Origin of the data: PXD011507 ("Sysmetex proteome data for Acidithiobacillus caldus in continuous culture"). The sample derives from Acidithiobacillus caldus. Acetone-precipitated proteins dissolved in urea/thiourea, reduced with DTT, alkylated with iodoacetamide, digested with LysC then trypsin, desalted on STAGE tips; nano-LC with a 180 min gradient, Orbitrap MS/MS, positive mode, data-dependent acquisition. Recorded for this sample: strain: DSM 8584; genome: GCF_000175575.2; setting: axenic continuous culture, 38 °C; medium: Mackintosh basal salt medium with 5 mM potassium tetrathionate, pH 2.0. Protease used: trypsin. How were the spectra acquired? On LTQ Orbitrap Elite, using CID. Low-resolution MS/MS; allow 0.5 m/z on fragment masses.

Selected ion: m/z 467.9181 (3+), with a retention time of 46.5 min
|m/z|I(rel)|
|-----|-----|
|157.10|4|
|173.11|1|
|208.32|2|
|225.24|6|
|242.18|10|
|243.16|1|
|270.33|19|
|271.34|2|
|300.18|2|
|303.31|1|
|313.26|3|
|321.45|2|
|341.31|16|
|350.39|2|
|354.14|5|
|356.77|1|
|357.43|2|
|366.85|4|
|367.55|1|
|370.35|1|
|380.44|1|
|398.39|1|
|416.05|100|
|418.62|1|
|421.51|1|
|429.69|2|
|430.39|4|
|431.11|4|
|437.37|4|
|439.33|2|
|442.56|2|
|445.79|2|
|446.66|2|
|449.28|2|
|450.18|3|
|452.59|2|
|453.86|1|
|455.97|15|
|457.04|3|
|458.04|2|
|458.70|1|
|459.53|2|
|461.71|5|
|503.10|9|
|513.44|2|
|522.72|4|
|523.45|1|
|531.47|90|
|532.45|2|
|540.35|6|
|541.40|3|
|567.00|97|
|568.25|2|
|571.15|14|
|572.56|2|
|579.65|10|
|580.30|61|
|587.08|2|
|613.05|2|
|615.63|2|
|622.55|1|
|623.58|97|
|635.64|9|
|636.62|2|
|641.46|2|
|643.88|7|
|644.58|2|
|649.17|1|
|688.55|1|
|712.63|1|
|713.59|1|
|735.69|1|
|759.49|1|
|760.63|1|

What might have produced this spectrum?
GVIAGMNPMDLKR (prob. 0.99)

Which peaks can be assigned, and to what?
242.18 a3, 270.33 b3, 341.31 b4, 416.05 y11+++ or y3, 437.37 y7++, 503.10 y8++, 531.47 y4 or y9++, 567.00 y10++, 623.58 y11++

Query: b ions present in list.
b3 and b4.

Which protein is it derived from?
Chaperonin GroEL (groEL, A0A1E7YW66), residues 106 to 118.